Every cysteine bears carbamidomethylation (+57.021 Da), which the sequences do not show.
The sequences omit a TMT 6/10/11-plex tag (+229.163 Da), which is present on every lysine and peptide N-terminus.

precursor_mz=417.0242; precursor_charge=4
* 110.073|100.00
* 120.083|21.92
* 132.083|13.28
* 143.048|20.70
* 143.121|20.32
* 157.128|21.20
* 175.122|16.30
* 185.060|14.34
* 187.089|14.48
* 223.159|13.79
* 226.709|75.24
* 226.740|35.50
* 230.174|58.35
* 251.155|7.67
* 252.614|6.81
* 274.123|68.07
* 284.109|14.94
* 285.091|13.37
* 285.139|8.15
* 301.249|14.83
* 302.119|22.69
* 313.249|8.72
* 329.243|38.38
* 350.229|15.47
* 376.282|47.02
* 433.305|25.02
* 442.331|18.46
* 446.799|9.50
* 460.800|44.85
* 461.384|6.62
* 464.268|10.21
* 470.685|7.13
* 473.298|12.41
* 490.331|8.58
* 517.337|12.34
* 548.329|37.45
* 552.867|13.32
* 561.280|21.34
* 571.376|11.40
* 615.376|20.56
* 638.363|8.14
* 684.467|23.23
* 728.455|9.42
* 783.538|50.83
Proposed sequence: VLELVHIAANK (confidence 0.99)
Mods: only the fixed ones
Molecular formula: C71[13C]8H135N17[15N]2O19
Error: +17.2 ppm
Share of listed intensity explained: 50%
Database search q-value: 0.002
Precursor neutral mass: 1664.068 Da
Residues whose order the peaks leave open: none
Annotation:
ion	m/z
y1	376.28
y2	490.33
b1	329.24
b2	442.33
b3	571.38
b4	684.47
b5	783.54
b6++	460.80
b7++	517.34
b8++	552.87
y2-NH3	473.30
y4-NH3	615.38
y5-NH3	728.46
a1	301.25
int(HI-CO)	223.16
int(HI)	251.16
int(LVH)	350.23
immonium H	110.07
tag ion	230.17

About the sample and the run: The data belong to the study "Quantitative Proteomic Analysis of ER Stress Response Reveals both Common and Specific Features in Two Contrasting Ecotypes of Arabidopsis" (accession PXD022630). The sample was prepared from Arabidopsis thaliana. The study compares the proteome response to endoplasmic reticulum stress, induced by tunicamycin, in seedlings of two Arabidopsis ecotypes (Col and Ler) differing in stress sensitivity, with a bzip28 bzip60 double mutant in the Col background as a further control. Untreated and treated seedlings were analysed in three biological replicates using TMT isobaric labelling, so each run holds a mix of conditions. Sample details: material: whole seedlings. The proteins had been digested by trypsin. Fragmentation was carried out by HCD, with Q Exactive as the instrument.